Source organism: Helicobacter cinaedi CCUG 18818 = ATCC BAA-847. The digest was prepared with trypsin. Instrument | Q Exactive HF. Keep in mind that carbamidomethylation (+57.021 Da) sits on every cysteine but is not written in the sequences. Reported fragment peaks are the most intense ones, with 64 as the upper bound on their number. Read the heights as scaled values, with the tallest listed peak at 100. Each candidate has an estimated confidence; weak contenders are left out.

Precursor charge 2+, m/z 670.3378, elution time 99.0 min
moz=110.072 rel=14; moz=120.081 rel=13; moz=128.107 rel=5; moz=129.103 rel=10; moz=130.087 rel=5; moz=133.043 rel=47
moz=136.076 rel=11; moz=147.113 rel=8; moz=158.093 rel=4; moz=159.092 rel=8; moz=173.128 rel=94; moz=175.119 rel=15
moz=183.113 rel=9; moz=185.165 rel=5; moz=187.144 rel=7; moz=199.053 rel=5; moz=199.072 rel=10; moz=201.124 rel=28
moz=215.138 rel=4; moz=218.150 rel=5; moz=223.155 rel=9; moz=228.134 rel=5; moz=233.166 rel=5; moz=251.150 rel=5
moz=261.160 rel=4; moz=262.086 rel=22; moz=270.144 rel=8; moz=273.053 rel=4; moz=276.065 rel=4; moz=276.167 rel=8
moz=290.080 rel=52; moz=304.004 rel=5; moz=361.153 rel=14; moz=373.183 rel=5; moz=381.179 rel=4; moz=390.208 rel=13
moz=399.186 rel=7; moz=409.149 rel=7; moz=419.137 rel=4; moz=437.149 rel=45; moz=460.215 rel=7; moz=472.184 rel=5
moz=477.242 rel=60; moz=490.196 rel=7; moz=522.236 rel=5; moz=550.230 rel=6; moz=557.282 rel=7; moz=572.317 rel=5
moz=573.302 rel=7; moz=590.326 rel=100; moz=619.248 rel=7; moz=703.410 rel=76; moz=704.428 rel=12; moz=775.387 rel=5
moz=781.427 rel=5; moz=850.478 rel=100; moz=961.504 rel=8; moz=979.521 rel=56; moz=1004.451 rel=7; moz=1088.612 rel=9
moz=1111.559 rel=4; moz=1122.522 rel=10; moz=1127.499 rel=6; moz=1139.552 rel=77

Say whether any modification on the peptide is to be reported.
No, none to report.

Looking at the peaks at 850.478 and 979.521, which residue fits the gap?
The distance between the peaks is 129.043, which fits the residue mass of glutamate (E), 129.043.

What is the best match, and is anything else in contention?
SICEFILSNTR
Posterior probability: 0.99
Other candidates: none

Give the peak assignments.
- y1 +R, 175.119
- y2 +T, 276.167
- y3 +N, 390.208
- y4 +S, 477.242
- y5 +L, 590.326
- y6 +I, 703.410
- y7 +F, 850.478
- y8 +E, 979.521
- y9 +C, 1139.552
- b2 +SI, 201.124
- b3 +C, 361.153
- b4 +E, 490.196
- y1-17, 158.093
- y3-17, 373.183
- y4-17, 460.215
- y5-18, 572.317
- y5-17, 573.302
- y8-18, 961.504
- y9-17, 1122.522
- b2-18, 183.113
- b4-18, 472.184
- a2, 173.128
- internal FI-28, 233.166
- internal FI, 261.160
- internal CE-28, 262.086
- internal CE, 290.080
- internal CEF-18, 419.137
- internal CEF, 437.149
- internal ICEF, 550.230
- Imm-F, 120.081
- Imm-C(cam), 133.043

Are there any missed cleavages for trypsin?
Zero missed sites.

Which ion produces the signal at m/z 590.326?
At m/z 590.326 the ion is y5, which denotes the last 5 residues (LSNTR), charge 1+.

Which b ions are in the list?
b2, b3 and b4.

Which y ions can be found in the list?
y1, y2, y3, y4, y5, y6, y7, y8 and y9.